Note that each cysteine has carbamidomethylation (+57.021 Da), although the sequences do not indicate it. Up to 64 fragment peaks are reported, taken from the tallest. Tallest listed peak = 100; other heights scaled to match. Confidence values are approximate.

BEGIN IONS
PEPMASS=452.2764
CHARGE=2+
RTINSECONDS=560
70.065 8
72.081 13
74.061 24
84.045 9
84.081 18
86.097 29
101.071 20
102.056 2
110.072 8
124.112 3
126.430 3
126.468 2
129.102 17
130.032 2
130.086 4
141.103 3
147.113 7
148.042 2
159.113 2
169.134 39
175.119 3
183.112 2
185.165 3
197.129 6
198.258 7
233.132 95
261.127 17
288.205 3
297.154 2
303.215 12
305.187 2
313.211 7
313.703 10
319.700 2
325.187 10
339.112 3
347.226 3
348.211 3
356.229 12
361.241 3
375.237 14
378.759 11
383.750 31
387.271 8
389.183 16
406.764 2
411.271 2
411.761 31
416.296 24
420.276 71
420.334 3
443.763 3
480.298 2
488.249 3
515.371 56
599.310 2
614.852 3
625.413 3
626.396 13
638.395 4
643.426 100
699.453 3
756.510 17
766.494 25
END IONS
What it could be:
* M(ox)LQVLRK: near certain, 99%
Mods: oxidation on M1; Molecular formula: C39H74N12O10S; Theoretical neutral mass: 902.5372 Da; Precursor error: +1.2 ppm; Intensity explained: 67%; Bond coverage: 6 of 6; Protein: Phosphopantothenate-cysteine ligase (SMACR_05243, A0A8S8ZTD0); Protein positions: 142-148; Order not fixed by the main ion series: none
Annotated peaks: immonium V (72.081), immonium Q-17 (84.045), immonium K-17 (84.081), immonium L/I (86.097), immonium Q (101.071), y1-18 (129.102), y1-17 (130.086), y1 (147.113), b2-64 (197.129), a2 (233.132), b2 (261.127), y2 (303.215), y5-17^2 (313.703), b3-64 (325.187), y6^2 (378.759), b3 (389.183), y3 (416.296), prec-64^2 (420.276), prec-17^2 (443.763), b4 (488.249), y4 (515.371), y5-17 (626.396), y5 (643.426), y6 (756.510)

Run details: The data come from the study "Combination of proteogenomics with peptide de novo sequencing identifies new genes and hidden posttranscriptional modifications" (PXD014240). This one is from Sordaria macrospora. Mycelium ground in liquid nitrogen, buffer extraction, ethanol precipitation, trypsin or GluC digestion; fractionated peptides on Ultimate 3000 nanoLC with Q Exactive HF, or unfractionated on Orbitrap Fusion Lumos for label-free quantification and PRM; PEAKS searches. Proteolysis: trypsin.